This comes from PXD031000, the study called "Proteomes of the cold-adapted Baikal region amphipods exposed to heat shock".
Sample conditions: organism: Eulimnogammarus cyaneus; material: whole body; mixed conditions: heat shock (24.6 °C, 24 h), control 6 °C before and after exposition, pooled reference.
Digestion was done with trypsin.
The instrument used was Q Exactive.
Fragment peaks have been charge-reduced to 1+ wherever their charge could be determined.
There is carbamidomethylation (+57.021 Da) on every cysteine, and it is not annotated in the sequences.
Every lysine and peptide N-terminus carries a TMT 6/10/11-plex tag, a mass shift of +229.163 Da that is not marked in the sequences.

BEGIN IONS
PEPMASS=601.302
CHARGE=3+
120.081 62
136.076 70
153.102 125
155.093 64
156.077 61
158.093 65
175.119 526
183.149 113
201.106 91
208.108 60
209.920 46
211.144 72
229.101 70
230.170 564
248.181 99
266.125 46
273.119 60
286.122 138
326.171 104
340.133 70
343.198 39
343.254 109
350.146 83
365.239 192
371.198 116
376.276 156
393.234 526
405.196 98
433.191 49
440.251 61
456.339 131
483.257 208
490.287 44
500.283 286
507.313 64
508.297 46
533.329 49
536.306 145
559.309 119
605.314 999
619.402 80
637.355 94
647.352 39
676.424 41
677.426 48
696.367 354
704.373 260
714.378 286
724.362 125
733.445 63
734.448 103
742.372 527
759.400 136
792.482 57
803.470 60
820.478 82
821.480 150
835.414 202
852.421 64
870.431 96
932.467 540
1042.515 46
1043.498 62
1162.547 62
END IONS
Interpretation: YPDHQPMGFPLDR (99%)
Elemental formula: C79[13C]4H121N20[15N]O22S
Intensity explained: 69%
Backbone bonds with an ion: 10 of 12
Neutral mass: 1800.884 Da
Matched peaks: b3 605.314; whole tag 230.170; y8 932.467; b4 742.372; b1 393.234; y1 175.119; y4 500.283; a4 714.378; y6 704.373; y4-17 483.257; y7 835.414; a1 365.239; PMG internal 286.122; b4-18 724.362; PL-28 internal 183.149; PLD internal 326.171; b5 870.431; PM-28 internal 201.106; PDH internal 350.146; PL internal 211.144; Imm-Y 136.076; PM internal 229.101; y1-17 158.093; b5-18 852.421; y9-17 1043.498; Imm-F 120.081; y2-17 273.119; PMGF internal 433.191; y9-18 1042.515; HQ internal 266.125; b2 490.287; y5 647.352